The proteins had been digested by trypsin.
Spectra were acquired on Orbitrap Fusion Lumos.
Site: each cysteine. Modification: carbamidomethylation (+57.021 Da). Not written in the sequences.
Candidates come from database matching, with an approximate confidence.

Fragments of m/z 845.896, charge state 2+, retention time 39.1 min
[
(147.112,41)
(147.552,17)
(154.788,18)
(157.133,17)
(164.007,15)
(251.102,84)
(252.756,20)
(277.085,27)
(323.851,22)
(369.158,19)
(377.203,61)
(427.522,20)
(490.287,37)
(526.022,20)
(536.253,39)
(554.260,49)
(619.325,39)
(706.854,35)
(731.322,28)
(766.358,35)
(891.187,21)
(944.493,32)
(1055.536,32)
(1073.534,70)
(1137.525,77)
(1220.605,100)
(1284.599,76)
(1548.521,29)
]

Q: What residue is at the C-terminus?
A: Lysine, symbol K.

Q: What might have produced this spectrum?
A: {"DYKFEELM[Oxidation]EITEK": "firm, 99%"}

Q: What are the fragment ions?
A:
mz,ion
147.112,y1+
251.102,a2+
277.085,int M[Oxidation]E
377.203,y3+
490.287,y4+
536.253,b4-H2O+
554.260,b4+
619.325,y5+
706.854,y11++
766.358,y6+
944.493,y8-CH4SO+
1073.534,y9-CH4SO+
1137.525,y9+
1220.605,y10-CH4SO+
1284.599,y10+